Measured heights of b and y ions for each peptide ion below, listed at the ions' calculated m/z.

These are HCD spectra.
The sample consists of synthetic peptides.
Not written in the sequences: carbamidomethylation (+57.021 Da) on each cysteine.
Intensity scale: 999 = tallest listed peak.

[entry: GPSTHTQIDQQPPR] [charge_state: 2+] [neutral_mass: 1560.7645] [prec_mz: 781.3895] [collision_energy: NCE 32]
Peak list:
- 1407.698|246 y12
- 1387.660|262 b13
- 1219.618|512 y10
- 1193.555|284 b11
- 1082.559|999 y9
- 981.511|623 y8
- 937.437|343 b9
- 853.453|372 y7
- 752.879|227 y13^2
- 740.369|600 y6
- 625.342|797 y5
- 610.313|234 y10^2
- 480.220|388 b5
- 369.224|954 y3
- 175.119|209 y1
- 155.081|471 b2

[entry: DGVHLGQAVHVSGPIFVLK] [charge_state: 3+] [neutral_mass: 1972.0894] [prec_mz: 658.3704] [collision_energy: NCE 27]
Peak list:
- 1096.651|108 y10
- 1014.512|51 b10
- 959.592|340 y9
- 913.999|72 b18^2
- 901.028|143 y17^2
- 877.453|405 b9
- 860.524|686 y8
- 857.457|312 b17^2
- 851.494|449 y16^2
- 807.923|558 b16^2
- 782.964|468 y15^2
- 778.384|187 b8
- 773.492|206 y7
- 734.389|394 b15^2
- 726.422|656 y14^2
- 716.471|78 y6
- 707.347|63 b7
- 629.320|165 b13^2
- 600.810|171 b12^2
- 557.294|388 b11^2
- 548.829|526 y10^2
- 522.267|268 b5
- 507.759|999 b10^2
- 506.334|76 y4
- 409.183|347 b4
- 389.696|39 b8^2
- 359.265|59 y3
- 272.124|31 b3
- 260.197|321 y2
- 173.056|44 b2
- 147.113|308 y1

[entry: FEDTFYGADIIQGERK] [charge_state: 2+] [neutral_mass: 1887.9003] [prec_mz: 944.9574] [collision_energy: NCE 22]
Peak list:
- 1400.637|227 b12
- 1249.654|613 y11
- 1086.590|818 y10
- 1046.410|196 b9
- 958.532|230 y8
- 843.505|522 y7
- 806.902|632 y14^2
- 803.325|194 b6
- 749.388|999 y13^2
- 730.421|200 y6
- 640.261|209 b5
- 617.337|283 y5
- 303.214|233 y2

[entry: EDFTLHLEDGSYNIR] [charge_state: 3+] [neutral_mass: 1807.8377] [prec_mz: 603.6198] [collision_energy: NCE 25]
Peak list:
- 1203.575|15 y10
- 1066.516|126 y9
- 953.432|144 y8
- 856.420|15 b7
- 840.405|166 y14^2
- 824.390|358 y7
- 782.891|590 y13^2
- 743.336|14 b6
- 709.363|999 y6
- 709.357|999 y12^2
- 658.833|437 y11^2
- 652.341|149 y5
- 602.291|447 y10^2
- 565.309|464 y4
- 412.698|31 y7^2
- 402.246|319 y3
- 355.185|40 y6^2
- 326.674|84 y5^2
- 288.203|65 y2
- 283.158|105 y4^2
- 245.077|115 b2
- 175.119|51 y1

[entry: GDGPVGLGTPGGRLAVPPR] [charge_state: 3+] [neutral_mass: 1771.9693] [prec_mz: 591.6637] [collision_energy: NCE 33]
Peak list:
- 800.968|12 y17^2
- 772.457|42 y16^2
- 723.931|164 y15^2
- 674.396|999 y14^2
- 645.886|228 y13^2
- 596.304|10 b7
- 589.344|533 y12^2
- 560.833|63 y11^2
- 539.330|8 y5
- 510.309|103 y10^2
- 483.220|11 b6
- 426.198|33 b5
- 369.224|51 y3
- 327.130|16 b4
- 272.172|13 y2
- 230.077|8 b3
- 175.119|60 y1
- 173.056|12 b2

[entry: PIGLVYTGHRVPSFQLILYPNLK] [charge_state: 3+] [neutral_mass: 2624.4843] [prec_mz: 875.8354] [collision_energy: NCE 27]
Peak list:
- 1208.181|402 y21^2
- 1123.128|340 y19^2
- 1073.594|754 y18^2
- 996.575|372 b18^2
- 992.062|440 y17^2
- 941.539|473 y16^2
- 883.491|499 b16^2
- 826.949|531 b15^2
- 716.914|246 y12^2
- 643.381|220 b6
- 634.356|256 y5
- 597.343|252 b11^2
- 480.318|505 b5
- 471.293|999 y4
- 381.250|860 b4
- 268.166|825 b3
- 260.197|294 y2
- 211.144|759 b2
- 147.113|709 y1

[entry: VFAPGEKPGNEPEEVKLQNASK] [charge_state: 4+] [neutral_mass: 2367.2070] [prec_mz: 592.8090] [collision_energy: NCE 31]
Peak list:
- 1242.669|26 y11
- 1145.616|10 y10
- 1026.024|29 y19^2
- 1016.573|19 y9
- 977.497|35 y18^2
- 948.987|7 y17^2
- 887.531|25 y8
- 884.465|29 y16^2
- 820.418|225 y15^2
- 788.462|55 y7
- 771.892|14 y14^2
- 757.053|60 y21^3
- 743.381|8 y13^2
- 708.031|506 y20^3
- 686.359|7 y12^2
- 684.352|999 y19^3
- 660.367|95 y6
- 652.001|94 y18^3
- 632.994|9 y17^3
- 621.838|155 y11^2
- 601.298|6 b6
- 589.979|23 y16^3
- 573.312|5 y10^2
- 547.283|48 y5
- 547.281|48 y15^3
- 508.790|24 y9^2
- 444.269|72 y8^2
- 419.225|29 y4
- 415.234|15 b4
- 414.894|18 y11^3
- 394.735|36 y7^2
- 330.687|5 y6^2
- 318.181|169 b3
- 305.182|17 y3
- 247.144|760 b2
- 234.145|54 y2
- 147.113|43 y1

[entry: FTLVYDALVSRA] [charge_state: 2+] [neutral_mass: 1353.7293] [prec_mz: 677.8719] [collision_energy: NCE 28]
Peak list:
- 1207.668|33 y11
- 1106.620|237 y10
- 1022.556|5 b9
- 993.536|384 y9
- 923.487|10 b8
- 894.468|999 y8
- 810.403|7 b7
- 739.366|11 b6
- 731.405|319 y7
- 633.348|11 b11^2
- 624.339|39 b5
- 616.378|198 y6
- 604.338|6 y11^2
- 553.814|18 y10^2
- 545.341|109 y5
- 497.272|10 y9^2
- 461.276|150 b4
- 447.738|16 y8^2
- 432.257|139 y4
- 362.207|202 b3
- 333.188|119 y3
- 249.123|232 b2
- 246.156|30 y2

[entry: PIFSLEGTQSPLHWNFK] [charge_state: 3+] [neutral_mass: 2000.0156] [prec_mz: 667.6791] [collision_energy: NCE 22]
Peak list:
- 1060.531|18 b10
- 1028.531|26 y8
- 952.489|75 y16^2
- 941.499|57 y7
- 895.947|999 y15^2
- 845.440|16 b8
- 844.446|16 y6
- 822.412|258 y14^2
- 778.896|102 y13^2
- 744.393|20 b7
- 731.362|27 y5
- 722.354|202 y12^2
- 704.367|23 b13^2
- 687.371|59 b6
- 657.833|160 y11^2
- 629.322|33 y10^2
- 594.303|40 y4
- 578.799|12 y9^2
- 558.329|53 b5
- 514.769|33 y8^2
- 471.253|39 y7^2
- 445.245|53 b4
- 408.224|19 y3
- 366.185|20 y5^2
- 358.213|106 b3
- 294.181|15 y2
- 211.144|421 b2
- 147.113|23 y1

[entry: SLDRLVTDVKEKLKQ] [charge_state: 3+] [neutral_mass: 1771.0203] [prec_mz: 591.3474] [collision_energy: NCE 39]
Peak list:
- 1384.779|7 b12
- 1256.684|20 b11
- 1127.642|54 b10
- 1088.631|12 y9
- 999.547|117 b9
- 987.583|8 y8
- 900.479|999 b8
- 872.556|14 y7
- 786.459|17 y13^2
- 785.452|46 b7
- 773.488|117 y6
- 749.435|46 b13^2
- 692.893|18 b12^2
- 684.404|137 b6
- 645.393|170 y5
- 628.846|67 b11^2
- 585.336|220 b5
- 516.350|90 y4
- 472.251|155 b4
- 450.743|7 b8^2
- 436.782|90 y7^2
- 393.229|8 b7^2
- 388.255|73 y3
- 387.248|97 y6^2
- 342.706|5 b6^2
- 316.150|30 b3
- 293.171|9 b5^2
- 275.171|184 y2
- 236.629|13 b4^2
- 201.123|75 b2
- 147.076|396 y1

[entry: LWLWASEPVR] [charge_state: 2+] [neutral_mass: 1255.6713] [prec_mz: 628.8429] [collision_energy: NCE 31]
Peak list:
- 1143.595|23 y9
- 957.515|994 y8
- 844.431|999 y7
- 670.371|26 b5
- 658.352|527 y6
- 599.334|38 b4
- 587.315|334 y5
- 500.283|85 y4
- 413.255|129 b3
- 371.240|156 y3
- 300.171|870 b2
- 175.119|95 y1